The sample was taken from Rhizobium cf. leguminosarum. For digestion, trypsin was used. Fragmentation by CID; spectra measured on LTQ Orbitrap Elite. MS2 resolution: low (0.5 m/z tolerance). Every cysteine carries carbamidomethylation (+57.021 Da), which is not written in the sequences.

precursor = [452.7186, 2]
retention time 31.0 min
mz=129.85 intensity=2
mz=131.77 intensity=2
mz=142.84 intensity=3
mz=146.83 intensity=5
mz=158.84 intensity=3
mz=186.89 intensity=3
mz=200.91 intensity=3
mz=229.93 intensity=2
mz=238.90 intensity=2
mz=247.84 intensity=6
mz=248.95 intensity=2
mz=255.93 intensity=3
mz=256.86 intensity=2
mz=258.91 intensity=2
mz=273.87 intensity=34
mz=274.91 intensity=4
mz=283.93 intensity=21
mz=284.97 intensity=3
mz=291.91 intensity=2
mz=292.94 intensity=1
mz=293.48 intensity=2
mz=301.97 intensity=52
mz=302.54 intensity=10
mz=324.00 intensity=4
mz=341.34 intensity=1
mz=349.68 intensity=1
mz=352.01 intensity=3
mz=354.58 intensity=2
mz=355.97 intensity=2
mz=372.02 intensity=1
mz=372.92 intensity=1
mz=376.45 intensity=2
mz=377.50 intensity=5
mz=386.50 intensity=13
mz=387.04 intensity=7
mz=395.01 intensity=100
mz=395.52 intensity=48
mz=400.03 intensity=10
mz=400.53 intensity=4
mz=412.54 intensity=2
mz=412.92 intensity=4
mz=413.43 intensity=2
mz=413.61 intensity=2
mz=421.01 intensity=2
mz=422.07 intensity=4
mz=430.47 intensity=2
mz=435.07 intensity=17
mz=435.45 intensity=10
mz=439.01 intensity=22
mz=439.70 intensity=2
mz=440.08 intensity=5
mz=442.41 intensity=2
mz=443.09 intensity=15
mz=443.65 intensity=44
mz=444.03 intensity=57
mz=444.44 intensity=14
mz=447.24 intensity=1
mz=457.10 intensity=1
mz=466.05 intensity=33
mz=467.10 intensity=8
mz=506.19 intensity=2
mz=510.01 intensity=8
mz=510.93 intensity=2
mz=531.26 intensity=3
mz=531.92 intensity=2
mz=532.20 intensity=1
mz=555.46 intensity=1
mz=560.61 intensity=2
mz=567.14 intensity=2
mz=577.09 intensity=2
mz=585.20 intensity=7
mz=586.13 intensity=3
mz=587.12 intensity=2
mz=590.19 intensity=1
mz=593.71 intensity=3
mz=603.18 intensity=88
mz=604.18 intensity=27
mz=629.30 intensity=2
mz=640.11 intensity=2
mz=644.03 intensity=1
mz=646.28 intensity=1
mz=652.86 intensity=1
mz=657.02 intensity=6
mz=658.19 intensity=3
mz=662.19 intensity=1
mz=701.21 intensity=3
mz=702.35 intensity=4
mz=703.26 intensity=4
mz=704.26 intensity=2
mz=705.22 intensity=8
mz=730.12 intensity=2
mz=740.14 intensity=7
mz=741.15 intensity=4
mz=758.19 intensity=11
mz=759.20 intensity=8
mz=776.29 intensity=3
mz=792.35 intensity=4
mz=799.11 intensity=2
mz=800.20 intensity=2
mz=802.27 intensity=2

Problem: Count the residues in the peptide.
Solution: 7 residues long.

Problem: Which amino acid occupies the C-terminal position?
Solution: It is lysine (K).

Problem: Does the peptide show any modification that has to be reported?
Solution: None.

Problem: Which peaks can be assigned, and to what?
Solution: 395.01 y3; 603.18 y5; 444.03 prec-H2O++; 301.97 b2; 395.52 y6++; 273.87 a2; 466.05 y4; 604.18 y5 isotope; 439.01 b3; 283.93 b2-H2O; 758.19 b6; 302.54 y5++; 510.01 b4; 467.10 y4 isotope; 585.20 y5-H2O; 740.14 b6-H2O; 657.02 b5; 146.83 y1; 741.15 b6-H2O isotope; 158.84 imm. W; 658.19 b5 isotope; 421.01 b3-H2O; 510.93 b4 isotope

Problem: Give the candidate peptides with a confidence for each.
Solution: DWHAFTK, probability 98%

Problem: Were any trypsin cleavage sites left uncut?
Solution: Missed cleavages: none.

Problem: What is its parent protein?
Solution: Urea ABC transporter substrate-binding protein (A4A59_02600, A0A154II60, Rhizobium leguminosarum), residues 300 to 306; number of other genes with the same peptide: 5.

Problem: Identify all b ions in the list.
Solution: b2, b3, b4, b5 and b6.

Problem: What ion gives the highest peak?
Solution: The peak at m/z 395.01 is y3: the last 3 residues (FTK), charge 1+.